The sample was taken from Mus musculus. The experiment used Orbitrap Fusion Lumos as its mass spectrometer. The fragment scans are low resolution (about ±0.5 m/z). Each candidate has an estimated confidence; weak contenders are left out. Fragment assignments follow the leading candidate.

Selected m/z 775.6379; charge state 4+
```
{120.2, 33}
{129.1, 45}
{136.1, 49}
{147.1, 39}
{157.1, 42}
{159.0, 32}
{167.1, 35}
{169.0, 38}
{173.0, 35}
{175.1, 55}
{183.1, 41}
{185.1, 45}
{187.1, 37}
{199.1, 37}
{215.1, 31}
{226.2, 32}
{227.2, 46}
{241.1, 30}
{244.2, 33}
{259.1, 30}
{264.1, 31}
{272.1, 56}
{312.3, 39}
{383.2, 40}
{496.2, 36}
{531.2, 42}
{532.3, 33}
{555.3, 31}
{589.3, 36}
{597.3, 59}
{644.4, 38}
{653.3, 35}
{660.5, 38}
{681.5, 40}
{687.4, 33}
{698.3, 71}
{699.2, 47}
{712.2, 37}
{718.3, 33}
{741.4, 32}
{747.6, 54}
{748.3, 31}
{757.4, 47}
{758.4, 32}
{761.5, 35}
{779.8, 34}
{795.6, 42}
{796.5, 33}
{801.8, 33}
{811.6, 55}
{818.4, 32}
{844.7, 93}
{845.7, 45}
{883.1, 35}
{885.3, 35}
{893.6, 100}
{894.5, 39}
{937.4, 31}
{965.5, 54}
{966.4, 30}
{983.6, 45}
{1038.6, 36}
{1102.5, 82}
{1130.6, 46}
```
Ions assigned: y1 +R = 175.1, y2 +H = 312.3, y3 +A = 383.2, y4 +L = 496.2, y5 +T = 597.3, y6 +T = 698.3, y7 +L = 811.6, y9 +VQ = 1038.6, y16^2 = 893.6, y17^2 +S = 937.4, y20^2 +SFP = 1102.5, b6 = 681.5, b9 +QSS = 983.6, b10 +F = 1130.6, imm(F) = 120.2
Putative peptide: LRPQSVQSSFPSPPSPS[+79.9663]SDVQLTTLAHR [0.35] or LRPQSVQSSFPSPPS[+79.9663]PSSDVQLTTLAHR [0.35] or LRPQSVQSSFPSPPSPSS[+79.9663]DVQLTTLAHR [0.30]
The peaks do not settle the modification site.
From protein: Lipid droplet-regulating VLDL assembly factor AUP1 (Aup1, P70295); Organism: Mus musculus